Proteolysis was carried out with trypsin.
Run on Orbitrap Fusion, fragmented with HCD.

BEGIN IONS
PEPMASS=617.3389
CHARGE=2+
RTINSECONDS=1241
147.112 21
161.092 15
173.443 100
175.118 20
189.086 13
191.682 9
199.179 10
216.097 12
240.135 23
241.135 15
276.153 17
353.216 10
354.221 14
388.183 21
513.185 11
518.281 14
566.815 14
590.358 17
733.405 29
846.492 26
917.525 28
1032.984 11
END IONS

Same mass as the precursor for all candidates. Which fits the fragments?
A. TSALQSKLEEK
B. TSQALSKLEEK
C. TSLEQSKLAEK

TSQALSKLEEK, listed as B. Count the b and y ions that match: 6 for A, 9 for B and 4 for C.

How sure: near certain, 99%
Annotation: 147.112: y1, 161.092: a2, 189.086: b2, 216.097: internal SQ, 276.153: y2, 388.183: b4, 518.281: y4, 566.815: y10^2, 733.405: y6, 846.492: y7, 917.525: y8